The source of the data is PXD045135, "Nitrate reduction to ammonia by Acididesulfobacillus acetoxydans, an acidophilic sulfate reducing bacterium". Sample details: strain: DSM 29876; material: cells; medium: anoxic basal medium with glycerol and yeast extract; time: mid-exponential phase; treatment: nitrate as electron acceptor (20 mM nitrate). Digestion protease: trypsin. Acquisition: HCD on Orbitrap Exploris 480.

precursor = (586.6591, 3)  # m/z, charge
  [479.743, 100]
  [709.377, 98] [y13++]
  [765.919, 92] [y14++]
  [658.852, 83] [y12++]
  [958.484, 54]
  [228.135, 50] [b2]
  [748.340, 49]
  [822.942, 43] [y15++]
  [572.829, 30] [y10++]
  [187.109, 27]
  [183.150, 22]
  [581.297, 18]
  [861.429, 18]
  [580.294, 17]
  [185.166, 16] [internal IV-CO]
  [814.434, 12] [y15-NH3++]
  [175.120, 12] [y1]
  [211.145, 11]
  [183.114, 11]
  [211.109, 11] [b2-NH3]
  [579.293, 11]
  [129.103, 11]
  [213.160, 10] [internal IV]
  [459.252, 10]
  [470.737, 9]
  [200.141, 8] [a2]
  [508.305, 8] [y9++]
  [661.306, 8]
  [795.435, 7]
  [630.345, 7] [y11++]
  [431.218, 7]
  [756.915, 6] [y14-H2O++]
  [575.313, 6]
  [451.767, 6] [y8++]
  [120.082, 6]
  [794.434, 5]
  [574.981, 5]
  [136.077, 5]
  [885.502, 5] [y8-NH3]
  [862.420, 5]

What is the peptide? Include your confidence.
#1 LNLTGDELTGSNIVRR	99%